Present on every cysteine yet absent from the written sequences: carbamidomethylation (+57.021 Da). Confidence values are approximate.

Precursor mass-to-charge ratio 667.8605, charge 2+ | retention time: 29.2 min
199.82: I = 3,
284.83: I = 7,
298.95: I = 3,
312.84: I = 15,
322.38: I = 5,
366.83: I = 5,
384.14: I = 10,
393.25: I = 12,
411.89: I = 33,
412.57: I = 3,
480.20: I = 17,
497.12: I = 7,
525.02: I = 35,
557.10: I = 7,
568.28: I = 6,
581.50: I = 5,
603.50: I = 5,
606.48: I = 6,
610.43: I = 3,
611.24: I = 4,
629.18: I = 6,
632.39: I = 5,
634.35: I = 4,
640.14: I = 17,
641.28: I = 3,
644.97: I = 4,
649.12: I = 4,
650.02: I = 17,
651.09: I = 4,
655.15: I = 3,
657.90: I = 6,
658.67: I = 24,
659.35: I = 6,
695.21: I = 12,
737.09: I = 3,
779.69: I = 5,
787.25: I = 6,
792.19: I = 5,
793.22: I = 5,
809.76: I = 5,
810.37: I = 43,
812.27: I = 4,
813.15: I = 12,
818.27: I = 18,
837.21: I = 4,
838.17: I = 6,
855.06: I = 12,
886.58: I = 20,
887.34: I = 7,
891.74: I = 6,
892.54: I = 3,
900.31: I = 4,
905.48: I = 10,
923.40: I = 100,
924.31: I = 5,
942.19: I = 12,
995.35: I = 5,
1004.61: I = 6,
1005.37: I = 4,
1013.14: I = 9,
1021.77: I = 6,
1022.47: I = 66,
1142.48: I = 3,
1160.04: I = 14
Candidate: AGAIVIDNTSAFR [0.99]
Mass error: +5.6 ppm
Cleavages seen: 8 of 12
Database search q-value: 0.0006
Species: Trichococcus patagoniensis
Observed mass: 1333.706 Da
Fragment matches: 923.40 y8 | 1022.47 y9 | 810.37 y7 | 525.02 b6 | 411.89 b5 | 658.67 parent-H2O 2+ | 640.14 b7 | 480.20 y4 | 312.84 b4 | 695.21 y6 | 393.25 y3 | 855.06 b9 | 942.19 b10 | 384.14 a5 | 1013.14 b11 | 284.83 a4 | 497.12 a6 | 568.28 y10 2+ | 838.17 b9-NH3 | 792.19 y7-H2O | 995.35 b11-H2O | 837.21 b9-H2O | 737.09 b8-NH3 | 641.28 b7 M+1 | 199.82 b3 | 1142.48 b12-H2O

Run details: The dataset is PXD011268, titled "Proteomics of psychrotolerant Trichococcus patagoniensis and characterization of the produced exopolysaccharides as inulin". Organism of origin: Trichococcus patagoniensis. Sample details: strain: DSM 18806T; material: cells; treatment: growth at 0 °C; extract: French press lysate, in-gel tryptic digest; fraction: gel slice c. The proteins were cleaved with trypsin. Tandem mass spectra were obtained on LTQ Orbitrap by means of CID fragmentation. Fragment tolerance: 0.5 m/z.